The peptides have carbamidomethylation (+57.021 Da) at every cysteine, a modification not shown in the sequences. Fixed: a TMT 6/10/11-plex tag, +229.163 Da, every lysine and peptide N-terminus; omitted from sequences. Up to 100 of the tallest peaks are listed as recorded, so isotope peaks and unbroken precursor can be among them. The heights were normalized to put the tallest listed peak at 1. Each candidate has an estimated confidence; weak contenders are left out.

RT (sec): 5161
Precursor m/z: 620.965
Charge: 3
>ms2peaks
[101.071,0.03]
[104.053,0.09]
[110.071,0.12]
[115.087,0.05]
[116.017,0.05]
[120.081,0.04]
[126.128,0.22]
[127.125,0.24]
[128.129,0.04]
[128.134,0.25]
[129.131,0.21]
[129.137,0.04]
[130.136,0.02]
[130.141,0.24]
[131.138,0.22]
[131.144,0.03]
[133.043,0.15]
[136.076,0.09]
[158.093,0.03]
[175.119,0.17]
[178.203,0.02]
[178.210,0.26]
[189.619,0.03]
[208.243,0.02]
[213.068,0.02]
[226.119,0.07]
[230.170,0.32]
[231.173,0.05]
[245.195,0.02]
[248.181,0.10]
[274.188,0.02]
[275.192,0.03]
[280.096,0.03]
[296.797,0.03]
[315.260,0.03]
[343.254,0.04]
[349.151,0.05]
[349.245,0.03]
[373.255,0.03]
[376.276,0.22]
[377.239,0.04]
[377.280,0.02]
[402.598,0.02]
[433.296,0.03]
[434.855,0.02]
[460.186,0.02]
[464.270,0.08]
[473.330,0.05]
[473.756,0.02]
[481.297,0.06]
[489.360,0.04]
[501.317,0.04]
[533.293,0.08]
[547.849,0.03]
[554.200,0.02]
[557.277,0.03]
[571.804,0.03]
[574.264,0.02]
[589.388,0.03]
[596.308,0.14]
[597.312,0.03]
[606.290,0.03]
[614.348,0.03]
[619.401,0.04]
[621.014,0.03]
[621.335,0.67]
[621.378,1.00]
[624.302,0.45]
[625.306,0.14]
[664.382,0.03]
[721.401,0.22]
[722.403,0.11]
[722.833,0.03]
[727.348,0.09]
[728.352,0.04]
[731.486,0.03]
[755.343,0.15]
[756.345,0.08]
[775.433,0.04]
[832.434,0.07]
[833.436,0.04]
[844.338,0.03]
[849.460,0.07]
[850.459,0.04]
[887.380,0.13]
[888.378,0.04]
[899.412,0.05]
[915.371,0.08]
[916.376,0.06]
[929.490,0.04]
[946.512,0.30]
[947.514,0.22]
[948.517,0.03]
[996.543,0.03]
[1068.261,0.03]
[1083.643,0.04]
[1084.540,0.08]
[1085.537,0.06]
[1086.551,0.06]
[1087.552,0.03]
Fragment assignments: y1+ 175.119, y2+ 274.188, y3+ 373.255, y4+ 501.317, y5+ 664.382, y6+ 721.401, y7+ 849.460, y8+ 946.512, y8++ 473.756, b1+ 377.239, b2+ 464.270, b3+ 624.302, b4+ 755.343, b5+ 915.371, y1-NH3+ 158.093, y7-NH3+ 832.434, y8-NH3+ 929.490, b3-H2O+ 606.290, a1+ 349.245, a3+ 596.308, a4+ 727.348, a5+ 887.380, int PQ 226.119, int QGY 349.151, int PQGYQ 574.264, imm. Q 101.071, imm. M 104.053, imm. F 120.081, imm. C(cam) 133.043, imm. Y 136.076, whole tag 230.170, tag reporter 126.128, tag reporter 127.125, tag reporter 128.129, tag reporter 128.134, tag reporter 129.131, tag reporter 129.137, tag reporter 130.136, tag reporter 130.141, tag reporter 131.138, tag reporter 131.144, whole tag isotope 231.173, a3+ isotope 597.312, b3+ isotope 625.306, y6+ isotope 722.403, a4+ isotope 728.352, b4+ isotope 756.345, y7-NH3+ isotope 833.436, y7+ isotope 850.459, a5+ isotope 888.378, b5+ isotope 916.376, y8+ isotope 947.514, y8+ 2nd isotope 948.517
Shortlist: {"FSCMCPQGYQVVR": "very high, 99%"}
Elemental formula: C77[13C]4H126N21[15N]O22S3
Monoisotopic mass: 1859.8684 Da
Observed mass: 1859.873 Da
Residues whose order the peaks leave open: none

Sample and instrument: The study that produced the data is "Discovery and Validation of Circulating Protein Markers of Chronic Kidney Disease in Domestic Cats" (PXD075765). Taxonomy: Felis catus. The sample was digested using trypsin. Instrument used: Orbitrap Fusion Lumos.